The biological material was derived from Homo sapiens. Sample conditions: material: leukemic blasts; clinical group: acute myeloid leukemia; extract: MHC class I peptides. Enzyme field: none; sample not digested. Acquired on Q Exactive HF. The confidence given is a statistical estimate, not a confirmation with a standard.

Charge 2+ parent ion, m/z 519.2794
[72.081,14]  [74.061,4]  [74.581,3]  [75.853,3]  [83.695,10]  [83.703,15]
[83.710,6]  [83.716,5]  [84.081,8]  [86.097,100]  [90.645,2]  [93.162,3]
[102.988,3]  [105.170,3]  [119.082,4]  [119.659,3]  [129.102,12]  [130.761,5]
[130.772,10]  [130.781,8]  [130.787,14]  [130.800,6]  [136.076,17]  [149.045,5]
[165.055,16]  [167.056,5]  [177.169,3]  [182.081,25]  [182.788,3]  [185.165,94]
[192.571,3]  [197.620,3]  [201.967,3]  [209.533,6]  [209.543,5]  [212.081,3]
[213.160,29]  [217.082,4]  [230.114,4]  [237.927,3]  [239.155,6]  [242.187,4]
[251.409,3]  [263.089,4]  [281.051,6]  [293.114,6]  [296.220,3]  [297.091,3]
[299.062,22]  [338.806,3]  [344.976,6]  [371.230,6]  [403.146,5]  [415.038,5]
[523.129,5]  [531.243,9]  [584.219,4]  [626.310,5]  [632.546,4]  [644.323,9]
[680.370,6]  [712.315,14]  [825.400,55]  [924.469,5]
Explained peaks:
- 72.081: immonium V
- 84.081: immonium K-17
- 86.097: immonium L/I
- 136.076: immonium Y
- 182.081: y_1
- 185.165: a_2
- 213.160: b_2
- 217.082: int(SE)
- 242.187: int(LK)
- 293.114: y_2-18
- 371.230: int(LKE)
- 403.146: int(EGSE)
- 584.219: y_5
- 712.315: y_6
- 825.400: y_7
- 924.469: y_8
Best hit: IVLKEGSEY [99%]
Bonds covered: 5 of 8
Source protein: Rho GDP-dissociation inhibitor 2 (ARHGDIB, P52566)
Position in protein: 99-107
Organism: Homo sapiens
Neutral mass: 1036.544 Da
Order not shown by the fragments: E5-E8